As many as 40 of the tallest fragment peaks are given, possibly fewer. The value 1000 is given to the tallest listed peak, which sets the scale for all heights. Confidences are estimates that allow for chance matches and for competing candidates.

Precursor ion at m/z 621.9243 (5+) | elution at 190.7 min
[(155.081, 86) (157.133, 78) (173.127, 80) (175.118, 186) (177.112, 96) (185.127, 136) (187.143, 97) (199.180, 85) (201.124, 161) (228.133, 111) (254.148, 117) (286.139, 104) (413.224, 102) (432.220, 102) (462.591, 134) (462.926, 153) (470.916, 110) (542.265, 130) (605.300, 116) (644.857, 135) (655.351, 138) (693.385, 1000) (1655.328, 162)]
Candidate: IAAAEYDTLGDISTLADPGVVQHLIETHR (prob. 90%)
Molecular formula: C136H217N37O46; Monoisotopic mass: 3104.5778 Da; Precursor error: +2.3 ppm; Bond coverage: 7 of 28; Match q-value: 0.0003; Protein: Acetyl-coenzyme A synthetase 1 (acsA1, Q9I558); Protein positions: 618-646
Ions assigned:
175.118: y1
413.224: y3
542.265: y4
655.351: y5
644.857: y11 2+
693.385: y12 2+
462.591: y12 3+
185.127: b2
157.133: a2
155.081: int(PG)
173.127: int(IS-CO)
201.124: int(IS)
228.133: int(VQ)
254.148: int(PGV)
286.139: int(LGD)
462.926: y12 3+ iso1

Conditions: Sampled organism(s): Pseudomonas aeruginosa PAO1. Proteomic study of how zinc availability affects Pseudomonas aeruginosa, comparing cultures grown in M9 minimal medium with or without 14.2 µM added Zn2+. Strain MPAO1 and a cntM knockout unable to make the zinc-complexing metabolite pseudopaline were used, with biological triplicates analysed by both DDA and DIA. The sample: material: cells; medium: M9 minimal medium; time: 16 h (mid-log phase). Digestion: trypsin. The instrument in this experiment was Q Exactive.